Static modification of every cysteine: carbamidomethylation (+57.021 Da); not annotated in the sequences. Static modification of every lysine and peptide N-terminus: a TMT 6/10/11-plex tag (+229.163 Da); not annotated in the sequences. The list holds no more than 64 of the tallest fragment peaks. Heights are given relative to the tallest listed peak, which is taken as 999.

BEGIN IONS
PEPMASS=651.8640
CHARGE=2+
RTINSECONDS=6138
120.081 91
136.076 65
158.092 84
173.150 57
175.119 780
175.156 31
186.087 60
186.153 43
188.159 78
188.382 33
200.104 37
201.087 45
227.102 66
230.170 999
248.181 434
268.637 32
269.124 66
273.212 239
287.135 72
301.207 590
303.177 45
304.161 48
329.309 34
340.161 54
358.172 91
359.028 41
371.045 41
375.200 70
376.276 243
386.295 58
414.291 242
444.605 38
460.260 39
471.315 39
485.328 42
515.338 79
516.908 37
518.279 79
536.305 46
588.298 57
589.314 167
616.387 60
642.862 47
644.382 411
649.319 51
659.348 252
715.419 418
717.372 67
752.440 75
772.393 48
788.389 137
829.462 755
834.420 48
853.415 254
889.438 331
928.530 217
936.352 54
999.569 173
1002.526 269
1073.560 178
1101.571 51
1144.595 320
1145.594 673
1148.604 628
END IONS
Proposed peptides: {"AITEANVAER": "99%"}
Mods: only the fixed ones
Error: -0.6 ppm
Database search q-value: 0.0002
Protein's organism: Homo sapiens
Ions assigned: 158.09 = y1-NH3; 175.12 = y1; 186.09 = internal AN; 201.09 = internal EA; 230.17 = tag ion; 273.21 = a1; 287.14 = y2-NH3; 301.21 = b1; 304.16 = y2; 358.17 = y3-NH3; 375.20 = y3; 386.30 = a2; 414.29 = b2; 515.34 = b3; 616.39 = a4; 642.86 = parent-H2O²⁺; 644.38 = b4; 659.35 = y6; 715.42 = b5; 788.39 = y7; 829.46 = b6; 889.44 = y8; 928.53 = b7; 999.57 = b8; 1002.53 = y9

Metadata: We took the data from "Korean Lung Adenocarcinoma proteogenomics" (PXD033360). Origin (species): Homo sapiens. Conditions of this sample: material: lung tissue; clinical group: never-smoker lung adenocarcinoma without EGFR or ALK alteration; extract: tryptic peptides, high-pH reversed-phase fraction, global proteome; fraction: 24. Digested with trypsin. Instrument: Q Exactive; fragmentation: HCD.